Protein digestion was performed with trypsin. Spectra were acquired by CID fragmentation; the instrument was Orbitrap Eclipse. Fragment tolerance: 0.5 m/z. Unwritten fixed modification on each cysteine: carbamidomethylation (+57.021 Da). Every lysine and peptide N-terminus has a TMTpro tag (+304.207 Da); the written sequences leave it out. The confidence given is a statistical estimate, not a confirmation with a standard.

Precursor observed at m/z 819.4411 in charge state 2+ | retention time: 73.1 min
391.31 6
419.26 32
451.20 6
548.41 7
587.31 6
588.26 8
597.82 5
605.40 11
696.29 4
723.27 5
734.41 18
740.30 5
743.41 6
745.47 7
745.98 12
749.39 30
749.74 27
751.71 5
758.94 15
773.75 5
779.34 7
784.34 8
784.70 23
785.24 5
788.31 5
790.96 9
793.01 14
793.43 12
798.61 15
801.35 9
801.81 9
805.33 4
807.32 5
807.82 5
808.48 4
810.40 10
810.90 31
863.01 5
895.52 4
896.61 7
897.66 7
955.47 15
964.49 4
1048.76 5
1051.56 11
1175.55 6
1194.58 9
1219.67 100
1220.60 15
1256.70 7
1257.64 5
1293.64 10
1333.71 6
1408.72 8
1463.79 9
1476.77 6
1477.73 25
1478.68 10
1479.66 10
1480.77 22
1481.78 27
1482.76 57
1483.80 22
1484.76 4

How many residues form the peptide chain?
Residue count: 12.

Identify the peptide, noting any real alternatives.
NPASFCNVVGLR 99%

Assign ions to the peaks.
1051.56 → y9
1219.67 → y11
419.26 → b1
587.31 → b3
1194.58 → b8
1293.64 → b9
1463.79 → b11
1333.71 → b10-17
391.31 → a1
793.43 → a5
810.40 → parent-18(2+)
1220.60 → y11 13C

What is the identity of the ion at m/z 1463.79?
m/z 1463.79 is labelled b11, which refers to the first 11 residues (NPASFCNVVGL), charge 1+.

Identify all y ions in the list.
y9 and y11.